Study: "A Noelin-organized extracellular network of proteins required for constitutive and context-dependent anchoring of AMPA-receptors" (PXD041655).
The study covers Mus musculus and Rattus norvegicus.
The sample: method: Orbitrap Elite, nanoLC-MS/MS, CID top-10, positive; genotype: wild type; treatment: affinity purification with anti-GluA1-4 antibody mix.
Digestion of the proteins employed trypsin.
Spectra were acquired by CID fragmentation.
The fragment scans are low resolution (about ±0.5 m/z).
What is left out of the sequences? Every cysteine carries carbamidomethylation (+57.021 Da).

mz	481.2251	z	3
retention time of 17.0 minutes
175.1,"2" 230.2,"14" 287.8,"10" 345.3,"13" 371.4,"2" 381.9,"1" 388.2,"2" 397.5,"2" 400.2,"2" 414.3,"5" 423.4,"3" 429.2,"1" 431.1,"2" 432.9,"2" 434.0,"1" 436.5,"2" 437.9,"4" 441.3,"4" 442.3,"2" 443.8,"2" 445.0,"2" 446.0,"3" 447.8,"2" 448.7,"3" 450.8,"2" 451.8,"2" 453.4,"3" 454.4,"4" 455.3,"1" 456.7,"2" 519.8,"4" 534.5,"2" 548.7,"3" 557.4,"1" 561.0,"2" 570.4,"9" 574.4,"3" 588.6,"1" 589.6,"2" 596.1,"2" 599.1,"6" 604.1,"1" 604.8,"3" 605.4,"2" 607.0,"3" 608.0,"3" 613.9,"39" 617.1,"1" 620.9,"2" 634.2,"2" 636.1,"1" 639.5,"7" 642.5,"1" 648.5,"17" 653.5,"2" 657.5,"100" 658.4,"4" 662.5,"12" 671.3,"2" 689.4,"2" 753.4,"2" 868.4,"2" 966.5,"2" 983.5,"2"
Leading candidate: KSSTSFDDDAGRR
Reliability: high
Modifications: none | Chemical formula: C57H92N20O24 | Theoretical neutral mass: 1440.6593 Da | Mass error: -4.1 ppm | Matched intensity: 64% | Bonds covered: 9 of 12 | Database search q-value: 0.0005 | Neutral mass: 1440.653 Da
Assignments:
  657.5 y12++
  613.9 y11++
  648.5 y12-H2O++
  230.2 y4++
  345.3 y6++
  287.8 y5++
  570.4 y10++
  441.3 y4-H2O
  519.8 y9++
  574.4 y5
  753.4 b7
  175.1 y1
  388.2 y3
  983.5 b9